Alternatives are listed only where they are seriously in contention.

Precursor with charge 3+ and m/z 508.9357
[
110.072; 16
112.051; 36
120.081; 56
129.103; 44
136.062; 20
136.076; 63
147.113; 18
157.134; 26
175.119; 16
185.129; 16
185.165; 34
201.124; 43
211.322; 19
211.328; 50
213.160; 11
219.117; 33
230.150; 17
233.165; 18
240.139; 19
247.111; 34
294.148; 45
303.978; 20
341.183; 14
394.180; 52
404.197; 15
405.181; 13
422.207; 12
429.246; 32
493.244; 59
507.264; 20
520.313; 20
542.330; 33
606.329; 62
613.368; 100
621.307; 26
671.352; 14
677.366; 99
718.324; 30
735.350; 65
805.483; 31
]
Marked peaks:
- 147.11: y1 +K
- 294.15: y2 +M[Oxidation]
- 422.21: y3 +Q
- 493.24: y4 +A
- 606.33: y5 +L
- 677.37: y6 +A
- 247.11: b2 +M[Oxidation]V
- 394.18: b3 +F
- 507.26: b4 +I
- 621.31: b5 +N
- 735.35: b6 +N
- 129.10: y1-H2O
- 230.15: y2-CH4SO
- 404.20: y3-H2O
- 405.18: y3-NH3
- 429.25: y4-CH4SO
- 542.33: y5-CH4SO
- 613.37: y6-CH4SO
- 671.35: b6-CH4SO
- 718.32: b6-NH3
- 219.12: a2
- 157.13: IA-CO internal
- 185.13: IA internal
- 120.08: imm. F
Interpretation: M[Oxidation]VFINNIALAQM[Oxidation]K
Match confidence: 99%
Lower-ranked matches: -
Precursor mass error: +0.8 ppm; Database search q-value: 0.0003; Source protein: Leucine-rich PPR motif-containing protein, mitochondrial (Lrpprc, Q6PB66); Residues: 1175-1187; Order not shown by the fragments: M1-V2

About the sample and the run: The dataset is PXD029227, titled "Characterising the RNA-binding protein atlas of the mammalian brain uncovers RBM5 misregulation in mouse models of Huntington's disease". Species of origin: Mus musculus. The sample: material: brain hemisphere dissociated cells; genotype: wild type (R6/2 littermate); treatment: UV cross-linked (254 nm); extract: oligo(dT) pull-down of RNA-bound peptides; method: Q Exactive HF, C18 nanoLC, DDA. Enzyme used for proteolysis: trypsin. Note that fragmentation was by HCD.